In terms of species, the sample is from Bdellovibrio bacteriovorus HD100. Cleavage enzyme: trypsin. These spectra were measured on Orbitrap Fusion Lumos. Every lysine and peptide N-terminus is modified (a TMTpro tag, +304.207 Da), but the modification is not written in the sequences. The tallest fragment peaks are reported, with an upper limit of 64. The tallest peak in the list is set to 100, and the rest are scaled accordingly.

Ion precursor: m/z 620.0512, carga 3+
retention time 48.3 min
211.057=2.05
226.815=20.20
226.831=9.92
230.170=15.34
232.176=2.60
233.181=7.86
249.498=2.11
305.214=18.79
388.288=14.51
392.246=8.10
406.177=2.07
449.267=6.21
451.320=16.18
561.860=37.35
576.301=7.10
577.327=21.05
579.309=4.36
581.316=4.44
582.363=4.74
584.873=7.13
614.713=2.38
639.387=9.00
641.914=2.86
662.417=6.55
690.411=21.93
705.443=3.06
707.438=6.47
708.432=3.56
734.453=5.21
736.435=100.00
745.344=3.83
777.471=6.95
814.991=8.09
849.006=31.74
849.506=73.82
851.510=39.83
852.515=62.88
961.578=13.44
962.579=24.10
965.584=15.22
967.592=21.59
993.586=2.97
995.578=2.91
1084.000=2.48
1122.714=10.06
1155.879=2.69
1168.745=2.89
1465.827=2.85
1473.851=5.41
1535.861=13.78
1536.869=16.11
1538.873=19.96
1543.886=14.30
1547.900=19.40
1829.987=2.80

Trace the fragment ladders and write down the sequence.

From precursor m/z 620.0512 and charge 3+, the neutral mass comes to 1857.132 Da.

Take water plus a proton (19.018) as the start and read the y series from the C-terminus:
y1 451.320: +432.302 = K(+304.21)
y2 582.363: +131.043 = M
y3 639.387: +57.024 = G
y4 736.435: +97.048 = P
y5 1168.745: +432.310 = K(+304.21)
From the final y ion to the whole peptide (MH+): 689.39 = a gap, not read here

b fragments, read from the N-terminus, starting with one proton (1.007):
b1 392.246: +391.239 = S with the terminal +304.21
b2 449.267: +57.021 = G
b3 577.327: +128.060 = Q
b4 690.411: +113.084 = L/I
b5 1122.714: +432.303 = K(+304.21)

Peptide matched to the spectrum: SGQLKPGMK, computed mass 1857.133 Da. The mass differences alone cannot distinguish L from I.

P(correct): 99%
Peak labels:
m/z 736.435: y_4
m/z 561.860: b_5 2+
m/z 690.411: b_4
m/z 577.327: b_3
m/z 305.214: whole tag
m/z 451.320: y_1
m/z 1122.714: b_5
m/z 639.387: y_3
m/z 392.246: b_1
m/z 584.873: y_5 2+
m/z 662.417: a_4
m/z 449.267: b_2
m/z 582.363: y_2
m/z 705.443: y_7 2+
m/z 1168.745: y_5